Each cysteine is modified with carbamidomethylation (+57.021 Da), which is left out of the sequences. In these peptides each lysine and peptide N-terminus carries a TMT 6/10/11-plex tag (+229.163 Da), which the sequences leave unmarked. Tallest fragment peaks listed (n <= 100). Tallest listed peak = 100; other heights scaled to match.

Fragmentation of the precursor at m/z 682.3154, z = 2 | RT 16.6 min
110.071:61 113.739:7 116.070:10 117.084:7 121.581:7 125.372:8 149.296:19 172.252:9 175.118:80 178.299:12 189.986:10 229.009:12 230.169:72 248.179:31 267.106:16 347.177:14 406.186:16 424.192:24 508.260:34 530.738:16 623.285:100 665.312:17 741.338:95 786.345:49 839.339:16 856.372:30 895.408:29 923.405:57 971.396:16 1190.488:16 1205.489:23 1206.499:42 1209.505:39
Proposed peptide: YDDYHHER
Match confidence: very strong
Other possibilities: nothing close
Mods: only the fixed ones
Formula: C57[13C]4H83N16[15N]O19
Protein match: Splicing factor 1 (Sf1, F6SRV1)
Position in protein: 132-139
Protein's organism: Mus musculus
Precursor neutral mass: 1362.616 Da
Order not fixed by the main ion series: none
Fragment annotation:
623.285 b3
741.338 y5
175.118 y1
230.169 whole tag
110.071 imm(H)
923.405 b5
786.345 b4
508.260 b2
856.372 y6
895.408 a5
424.192 y3-NH3
530.738 b6^2
971.396 y7
267.106 int. HE
839.339 y6-NH3

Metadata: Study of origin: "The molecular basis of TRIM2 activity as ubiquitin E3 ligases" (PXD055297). Species listed for the study: Homo sapiens and Mus musculus. Conditions of this sample: method: TMT isobaric labelling, high pH reversed-phase fractionation, nanoLC-MS/MS DDA; fraction: fraction 3. Enzyme: trypsin. Fragmentation used: HCD.